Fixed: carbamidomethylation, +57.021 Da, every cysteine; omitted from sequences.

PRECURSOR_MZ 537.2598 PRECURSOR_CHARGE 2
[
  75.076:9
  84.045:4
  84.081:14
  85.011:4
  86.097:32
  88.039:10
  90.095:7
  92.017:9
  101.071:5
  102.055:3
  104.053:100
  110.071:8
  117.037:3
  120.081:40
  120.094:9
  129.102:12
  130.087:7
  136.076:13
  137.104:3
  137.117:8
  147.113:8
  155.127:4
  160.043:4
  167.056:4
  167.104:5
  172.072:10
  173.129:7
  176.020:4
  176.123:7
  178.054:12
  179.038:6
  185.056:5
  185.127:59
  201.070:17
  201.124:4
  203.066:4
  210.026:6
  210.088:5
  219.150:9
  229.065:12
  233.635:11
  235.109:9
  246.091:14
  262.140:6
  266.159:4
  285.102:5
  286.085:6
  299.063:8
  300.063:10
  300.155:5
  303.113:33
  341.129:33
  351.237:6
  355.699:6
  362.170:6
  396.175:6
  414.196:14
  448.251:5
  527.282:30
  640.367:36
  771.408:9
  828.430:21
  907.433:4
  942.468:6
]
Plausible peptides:
1) MNGMLLNDR[+10.0083], 99%
Elemental formula: C36[13C]6H74N10[15N]4O14S2 | Calculated mass: 1072.5033 Da | Precursor error: +1.6 ppm | Backbone bonds with an ion: 8 of 8 | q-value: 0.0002 | Order not fixed by the main ion series: none
Ion assignments:
  104.053 M immonium
  185.127 y1
  640.367 y5
  303.113 b3
  86.097 L/I immonium
  527.282 y4
  828.430 y7
  246.091 b2
  414.196 y3
  229.065 b2-NH3
  88.039 D immonium
  172.072 internal NG
  771.408 y6
  286.085 b3-NH3
  942.468 y8
  285.102 b3-H2O
  300.155 y2

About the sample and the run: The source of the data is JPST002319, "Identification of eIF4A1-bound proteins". The specimen is from Homo sapiens. Cleavage enzyme: trypsin. Instrument used: Q Exactive.